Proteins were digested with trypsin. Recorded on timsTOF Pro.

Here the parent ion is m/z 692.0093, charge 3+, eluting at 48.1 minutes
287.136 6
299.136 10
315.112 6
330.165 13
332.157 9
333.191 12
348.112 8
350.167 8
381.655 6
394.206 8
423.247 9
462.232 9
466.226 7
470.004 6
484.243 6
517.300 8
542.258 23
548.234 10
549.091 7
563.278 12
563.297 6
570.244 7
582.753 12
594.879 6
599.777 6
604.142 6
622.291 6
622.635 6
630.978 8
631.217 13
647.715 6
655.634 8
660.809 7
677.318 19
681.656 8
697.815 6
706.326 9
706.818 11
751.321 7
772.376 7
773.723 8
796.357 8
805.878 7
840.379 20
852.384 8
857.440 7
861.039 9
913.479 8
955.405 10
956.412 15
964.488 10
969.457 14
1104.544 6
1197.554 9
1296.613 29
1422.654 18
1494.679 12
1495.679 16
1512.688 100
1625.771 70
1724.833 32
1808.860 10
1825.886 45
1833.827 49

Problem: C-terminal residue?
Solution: Residue: arginine (R).

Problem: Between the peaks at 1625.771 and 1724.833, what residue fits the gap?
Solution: The two peaks differ by 99.062; this matches valine (V), residue mass 99.068.

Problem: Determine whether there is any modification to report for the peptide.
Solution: No.

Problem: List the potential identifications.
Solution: FTTVITDVNKDYNTETGR
Posterior probability: 99%

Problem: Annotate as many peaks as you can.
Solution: 333.191 y3+ +TGR; 462.232 y4+ +E; 563.278 y5+ +T; 677.318 y6+ +N; 840.379 y7+ +Y; 955.405 y8+ +D; 542.258 y9++ +K; 1197.554 y10+ +N; 1296.613 y11+ +V; 706.326 y12++ +D; 1512.688 y13+ +T; 1625.771 y14+ +I; 1724.833 y15+ +V; 1825.886 y16+ +T; 350.167 b3+ +FTT; 330.165 y6-H2O++; 697.815 y12-NH3++; 1494.679 y13-H2O+; 1495.679 y13-NH3+; 1808.860 y16-NH3+; 332.157 b3-H2O+

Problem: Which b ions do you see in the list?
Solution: b3.

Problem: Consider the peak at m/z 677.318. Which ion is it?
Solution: The ion observed at m/z 677.318 is y6+. It represents the last 6 residues (NTETGR), charge 1+.